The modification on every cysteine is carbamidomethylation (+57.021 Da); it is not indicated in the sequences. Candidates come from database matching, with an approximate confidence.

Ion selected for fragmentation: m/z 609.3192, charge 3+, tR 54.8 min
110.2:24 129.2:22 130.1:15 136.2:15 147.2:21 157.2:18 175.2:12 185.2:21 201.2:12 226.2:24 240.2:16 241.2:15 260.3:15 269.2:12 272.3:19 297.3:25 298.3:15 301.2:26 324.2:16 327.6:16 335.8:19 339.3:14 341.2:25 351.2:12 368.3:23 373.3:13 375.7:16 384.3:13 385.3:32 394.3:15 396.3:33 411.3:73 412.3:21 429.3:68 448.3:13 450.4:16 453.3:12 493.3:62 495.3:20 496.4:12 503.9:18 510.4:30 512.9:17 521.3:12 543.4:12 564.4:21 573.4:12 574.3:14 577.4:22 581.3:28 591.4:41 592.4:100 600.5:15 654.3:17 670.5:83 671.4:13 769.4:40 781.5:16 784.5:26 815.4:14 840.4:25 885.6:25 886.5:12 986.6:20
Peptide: HYQPQDATTNPSLLLK, 0.99
Molecular formula: C81H128N22O26
Calculated mass: 1824.9370 Da
Precursor error: -0.7 ppm
Intensity explained: 39%
Bonds covered: 12 of 15
Observed mass: 1824.936 Da
Order not shown by the fragments: H1-Y2, P4-Q5, S12-L13
Assignments: 136.2 (Y immonium); 147.2 (y1); 260.3 (y2); 301.2 (b2); 335.8 (y6^2); 373.3 (y3); 385.3 (b6^2); 411.3 (b3-H2O); 412.3 (b3-H2O iso1); 429.3 (b3); 512.9 (b9-H2O^2); 573.4 (y5); 654.3 (b5); 670.5 (y6); 671.4 (y6 iso1); 769.4 (b6); 784.5 (y7); 840.4 (b7 or b15^2); 885.6 (y8); 886.5 (y8 iso1); 986.6 (y9)

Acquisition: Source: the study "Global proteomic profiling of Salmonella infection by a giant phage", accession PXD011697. The sample was sourced from Salmonella phage SPN3US. Recorded for this sample: material: cells; medium: M9CA medium with glucose. Protease used: trypsin. Instrument of acquisition: Orbitrap Fusion Lumos. Fragments were measured at unit resolution, so match them within 0.5 m/z.